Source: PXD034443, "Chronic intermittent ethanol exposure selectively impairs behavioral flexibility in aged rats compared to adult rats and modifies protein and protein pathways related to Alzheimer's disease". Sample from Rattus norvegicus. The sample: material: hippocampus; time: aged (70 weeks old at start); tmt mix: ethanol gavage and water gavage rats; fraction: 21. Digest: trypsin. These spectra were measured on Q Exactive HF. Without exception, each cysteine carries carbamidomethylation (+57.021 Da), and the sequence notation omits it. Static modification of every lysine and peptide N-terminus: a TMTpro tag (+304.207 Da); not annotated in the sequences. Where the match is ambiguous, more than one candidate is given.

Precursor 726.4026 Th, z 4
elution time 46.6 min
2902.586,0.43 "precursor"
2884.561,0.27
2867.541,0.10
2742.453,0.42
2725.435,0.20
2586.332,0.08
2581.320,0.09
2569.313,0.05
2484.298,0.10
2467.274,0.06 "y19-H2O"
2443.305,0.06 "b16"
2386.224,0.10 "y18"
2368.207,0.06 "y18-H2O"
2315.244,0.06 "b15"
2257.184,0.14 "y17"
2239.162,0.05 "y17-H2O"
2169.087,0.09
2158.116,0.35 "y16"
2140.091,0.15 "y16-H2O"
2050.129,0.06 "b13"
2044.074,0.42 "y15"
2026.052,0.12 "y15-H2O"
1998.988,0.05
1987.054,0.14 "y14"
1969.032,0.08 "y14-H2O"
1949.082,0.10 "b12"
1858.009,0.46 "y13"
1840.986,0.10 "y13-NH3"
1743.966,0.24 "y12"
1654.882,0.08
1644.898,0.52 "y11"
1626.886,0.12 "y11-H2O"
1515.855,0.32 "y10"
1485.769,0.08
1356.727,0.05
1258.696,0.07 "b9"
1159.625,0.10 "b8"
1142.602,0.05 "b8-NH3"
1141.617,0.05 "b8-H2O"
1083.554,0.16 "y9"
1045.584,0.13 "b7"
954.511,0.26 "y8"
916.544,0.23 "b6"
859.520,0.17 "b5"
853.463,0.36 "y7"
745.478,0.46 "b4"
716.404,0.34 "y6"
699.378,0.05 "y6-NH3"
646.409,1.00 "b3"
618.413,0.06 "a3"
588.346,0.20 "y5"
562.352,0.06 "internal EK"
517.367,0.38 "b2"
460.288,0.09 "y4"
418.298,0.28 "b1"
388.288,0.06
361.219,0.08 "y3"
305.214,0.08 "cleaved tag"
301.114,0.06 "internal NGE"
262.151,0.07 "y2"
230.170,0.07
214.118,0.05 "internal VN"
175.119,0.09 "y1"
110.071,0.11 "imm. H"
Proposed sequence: LVEVNGENVEKETHQQVVSR (very high)
Molecular formula: C112[13C]14H210N32[15N]4O41
Monoisotopic mass: 2901.5805 Da
Error: +0.3 ppm
Share of listed intensity explained: 84%
Bond coverage: 19 of 19
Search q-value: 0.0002
Protein: Na(+)/H(+) exchange regulatory cofactor NHE-RF1 (Nherf1, Q9JJ19)
Position in protein: 59-78
Protein's organism: Rattus norvegicus
Precursor neutral mass: 2901.581 Da